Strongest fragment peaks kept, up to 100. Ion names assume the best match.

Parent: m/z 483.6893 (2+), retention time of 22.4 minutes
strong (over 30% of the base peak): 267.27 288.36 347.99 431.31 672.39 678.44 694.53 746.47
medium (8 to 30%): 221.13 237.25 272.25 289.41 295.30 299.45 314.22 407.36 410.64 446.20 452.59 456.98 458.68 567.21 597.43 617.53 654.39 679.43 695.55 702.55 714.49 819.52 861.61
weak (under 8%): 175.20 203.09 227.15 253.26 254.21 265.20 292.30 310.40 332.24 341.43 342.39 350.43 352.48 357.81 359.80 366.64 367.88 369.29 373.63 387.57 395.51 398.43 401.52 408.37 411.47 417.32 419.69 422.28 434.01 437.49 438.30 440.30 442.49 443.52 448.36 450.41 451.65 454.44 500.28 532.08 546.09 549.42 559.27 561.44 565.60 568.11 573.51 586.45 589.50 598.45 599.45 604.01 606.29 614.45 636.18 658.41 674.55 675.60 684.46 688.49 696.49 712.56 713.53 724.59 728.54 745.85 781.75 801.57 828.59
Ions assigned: 221.13 [y2] | 267.27 [a2] | 295.30 [b2] | 299.45 [y6-H2O++] | 410.64 [y8++] | 431.31 [b8++] | 597.43 [y6-H2O] | 598.45 [y6-H2O M+1] | 617.53 [b6] | 654.39 [y7-H2O] | 672.39 [y7] | 728.54 [b7-H2O] | 746.47 [b7] | 819.52 [y8] | 861.61 [b8]
Rank 1: FFGHGAEDS
Reliability: high, 98%
Runners-up: none
Modifications: none
Molecular formula: C43H55N11O15
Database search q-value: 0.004
Precursor neutral mass: 965.364 Da
Termini: one end was not made by the enzyme

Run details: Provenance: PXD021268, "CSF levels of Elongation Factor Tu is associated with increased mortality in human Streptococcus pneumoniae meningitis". Species of origin: Homo sapiens. Sample conditions: material: cerebrospinal fluid; clinical group: pneumococcal meningitis; time: hospital admission, before antibiotics. Digestion enzyme: trypsin. Measured on LTQ Orbitrap (CID). Fragment masses are of low resolution, good to about 0.5 m/z.